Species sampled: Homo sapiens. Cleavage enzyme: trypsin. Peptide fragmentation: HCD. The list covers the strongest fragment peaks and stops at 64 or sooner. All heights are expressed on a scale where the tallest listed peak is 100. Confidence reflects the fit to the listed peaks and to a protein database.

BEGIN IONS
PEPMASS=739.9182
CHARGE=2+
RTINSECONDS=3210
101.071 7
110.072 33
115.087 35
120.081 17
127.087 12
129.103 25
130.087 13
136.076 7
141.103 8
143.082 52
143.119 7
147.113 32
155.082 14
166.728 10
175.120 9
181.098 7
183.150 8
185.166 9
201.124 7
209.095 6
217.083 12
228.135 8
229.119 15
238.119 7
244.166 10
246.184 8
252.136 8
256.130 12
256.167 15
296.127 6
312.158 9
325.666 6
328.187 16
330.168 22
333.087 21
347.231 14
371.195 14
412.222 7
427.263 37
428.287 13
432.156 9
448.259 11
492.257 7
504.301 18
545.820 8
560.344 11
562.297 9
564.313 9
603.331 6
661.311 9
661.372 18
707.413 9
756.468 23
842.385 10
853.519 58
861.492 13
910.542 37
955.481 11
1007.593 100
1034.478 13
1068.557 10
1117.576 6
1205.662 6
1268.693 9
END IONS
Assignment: [+43.0058]-VLDTPGPPVNVTVK (0.99)
Chemical formula: C66H111N17O21
Calculated mass: 1477.8140 Da
Precursor error: +5.3 ppm
Intensity explained: 66%
Protein match: Titin (TTN, Q8WZ42)
Location: 20710-20723
Taxon: Homo sapiens
Residues the ladder does not order: P8-V9, N10-V11
Assignments:
mz,ion
115.087,a1
127.087,int PG-28
129.103,y1-18
130.087,y1-17
143.082,b1
147.113,y1
155.082,int PG
201.124,int VT
217.083,int DT
229.119,int LD
238.119,int TPG-18
246.184,y2
252.136,int PGP
256.130,int TPG
256.167,b2
312.158,int LDT-18
330.168,int LDT
347.231,y3
371.195,b3
427.263,y8(2+)
428.287,y4-18
448.259,int PGPPV
504.301,y10(2+)
545.820,y11-18(2+)
560.344,y5
603.331,y12-18(2+)
756.468,y7
853.519,y8
910.542,y9
1007.593,y10
1205.662,y12-18